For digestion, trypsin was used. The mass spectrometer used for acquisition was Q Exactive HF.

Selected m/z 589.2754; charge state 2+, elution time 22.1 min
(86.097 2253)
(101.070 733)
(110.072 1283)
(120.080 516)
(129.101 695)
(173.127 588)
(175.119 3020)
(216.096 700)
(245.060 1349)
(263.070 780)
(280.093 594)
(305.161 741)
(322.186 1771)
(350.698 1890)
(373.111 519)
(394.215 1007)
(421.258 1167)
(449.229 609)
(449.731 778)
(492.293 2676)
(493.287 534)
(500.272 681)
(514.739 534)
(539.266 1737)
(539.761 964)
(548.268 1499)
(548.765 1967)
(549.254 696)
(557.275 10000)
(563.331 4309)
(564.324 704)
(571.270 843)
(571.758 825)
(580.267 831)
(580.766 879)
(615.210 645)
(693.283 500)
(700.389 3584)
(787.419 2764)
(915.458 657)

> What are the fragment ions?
[(175.12, "y1"), (322.19, "y2"), (421.26, "y3"), (492.29, "y4"), (563.33, "y5"), (700.39, "y6"), (350.70, "y6^2"), (787.42, "y7"), (394.22, "y7^2"), (263.07, "b2"), (305.16, "y2-NH3"), (449.73, "y8-NH3^2"), (245.06, "b2-H2O"), (557.28, "precursor-CH4SO^2"), (580.27, "precursor-H2O^2"), (580.77, "precursor-NH3^2"), (216.10, "internal QS"), (101.07, "imm Q"), (110.07, "imm H"), (120.08, "imm F")]

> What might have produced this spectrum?
(fo)-SM(ox)QSHAAVFR (90%)